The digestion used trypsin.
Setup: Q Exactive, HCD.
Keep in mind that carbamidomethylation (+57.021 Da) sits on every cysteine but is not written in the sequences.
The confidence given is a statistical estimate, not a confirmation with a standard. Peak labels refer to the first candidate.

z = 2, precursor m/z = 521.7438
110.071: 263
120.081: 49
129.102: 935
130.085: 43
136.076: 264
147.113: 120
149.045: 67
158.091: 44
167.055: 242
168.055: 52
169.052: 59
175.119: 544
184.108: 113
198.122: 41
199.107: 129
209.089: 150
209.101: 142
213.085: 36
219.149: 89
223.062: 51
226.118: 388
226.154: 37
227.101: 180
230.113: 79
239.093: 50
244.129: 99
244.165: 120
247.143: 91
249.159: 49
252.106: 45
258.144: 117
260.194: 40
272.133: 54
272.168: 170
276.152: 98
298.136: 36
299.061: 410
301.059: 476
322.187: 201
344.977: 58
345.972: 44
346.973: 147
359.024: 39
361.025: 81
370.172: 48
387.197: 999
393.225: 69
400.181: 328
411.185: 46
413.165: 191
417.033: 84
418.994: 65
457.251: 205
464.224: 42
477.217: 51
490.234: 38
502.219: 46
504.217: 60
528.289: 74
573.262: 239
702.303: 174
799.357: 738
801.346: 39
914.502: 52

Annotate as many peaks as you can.
158.09 -> y1-NH3+, 175.12 -> y1+, 226.12 -> b2-H2O+, 227.10 -> b2-NH3+, 244.13 -> b2+, 272.13 -> y2-H2O+, 298.14 -> PEA internal, 370.17 -> y3-NH3+, 387.20 -> y3+, 400.18 -> y7++, 413.17 -> PEAD internal, 464.22 -> y8++, 502.22 -> y4+, 573.26 -> y5+, 702.30 -> y6+, 799.36 -> y7+

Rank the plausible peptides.
DKPEADPDR (prob. 99%)